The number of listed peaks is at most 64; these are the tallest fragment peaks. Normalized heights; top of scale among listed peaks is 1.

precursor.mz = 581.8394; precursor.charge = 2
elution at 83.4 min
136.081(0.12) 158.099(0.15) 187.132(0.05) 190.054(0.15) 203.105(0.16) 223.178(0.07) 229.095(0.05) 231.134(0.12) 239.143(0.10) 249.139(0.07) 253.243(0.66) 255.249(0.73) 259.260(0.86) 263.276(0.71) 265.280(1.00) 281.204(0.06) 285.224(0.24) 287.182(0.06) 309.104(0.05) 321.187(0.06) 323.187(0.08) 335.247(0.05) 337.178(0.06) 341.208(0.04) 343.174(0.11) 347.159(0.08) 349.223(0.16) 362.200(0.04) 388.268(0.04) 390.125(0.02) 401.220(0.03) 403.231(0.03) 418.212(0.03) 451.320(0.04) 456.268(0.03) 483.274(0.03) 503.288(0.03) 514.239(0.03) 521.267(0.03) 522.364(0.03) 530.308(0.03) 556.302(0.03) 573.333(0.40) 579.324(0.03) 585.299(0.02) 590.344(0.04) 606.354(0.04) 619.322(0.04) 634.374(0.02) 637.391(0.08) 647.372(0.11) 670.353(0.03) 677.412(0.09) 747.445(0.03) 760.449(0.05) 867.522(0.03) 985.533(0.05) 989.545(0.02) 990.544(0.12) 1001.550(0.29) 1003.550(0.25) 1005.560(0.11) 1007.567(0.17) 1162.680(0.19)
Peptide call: [TMTpro]-GLDGIVER 0.35; or other 0.65
Measured neutral mass: 1161.664 Da
Fragment annotation:
573.333  y5
647.372  b4
760.449  b5
590.344  b3
401.220  y7++
670.353  y6-H2O
556.302  y5-NH3
403.231  y3

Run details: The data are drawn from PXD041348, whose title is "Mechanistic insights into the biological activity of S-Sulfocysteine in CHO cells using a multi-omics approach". Origin (species): Cricetulus griseus. Experimental condition: run type: fraction series; strain: CHO-K1 GS; material: cells; extract: tryptic peptides, high pH reversed-phase fraction; fraction: fraction 1. enzyme=trypsin. Which instrument? timsTOF Pro.